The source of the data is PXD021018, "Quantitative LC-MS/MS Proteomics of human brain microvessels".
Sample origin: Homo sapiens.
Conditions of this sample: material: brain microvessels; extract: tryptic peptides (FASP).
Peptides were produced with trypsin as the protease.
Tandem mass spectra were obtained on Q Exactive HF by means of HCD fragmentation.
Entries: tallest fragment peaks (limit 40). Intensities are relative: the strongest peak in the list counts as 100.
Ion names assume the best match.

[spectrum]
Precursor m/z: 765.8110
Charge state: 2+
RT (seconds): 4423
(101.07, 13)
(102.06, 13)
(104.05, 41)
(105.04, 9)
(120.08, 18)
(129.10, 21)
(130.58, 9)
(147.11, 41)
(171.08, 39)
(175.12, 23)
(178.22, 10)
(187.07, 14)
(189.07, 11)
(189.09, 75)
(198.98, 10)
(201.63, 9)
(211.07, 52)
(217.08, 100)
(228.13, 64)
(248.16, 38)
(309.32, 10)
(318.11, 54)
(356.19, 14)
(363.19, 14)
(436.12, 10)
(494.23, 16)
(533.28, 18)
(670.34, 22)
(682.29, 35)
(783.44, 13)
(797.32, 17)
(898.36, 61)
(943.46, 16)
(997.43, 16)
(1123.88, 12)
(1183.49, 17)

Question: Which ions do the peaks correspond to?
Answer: y1 (147.11); y2 (248.16); y3 (363.19); y4 (494.23); y6 (682.29); y7 (797.32); y8 (898.36); y9 (997.43); y11 (1183.49); b2 (217.08); y1-H2O (129.10); a2 (189.09); internal GE (187.07); internal MG (189.07); internal EMG (318.11); immonium E (102.06); immonium M (104.05)

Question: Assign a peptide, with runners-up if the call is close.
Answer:
#1 SEMGEVTDGMMDTK (prob. 99%)

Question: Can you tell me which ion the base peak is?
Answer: That's b2 at m/z 217.08, in other words the first 2 residues (SE), charge 1+.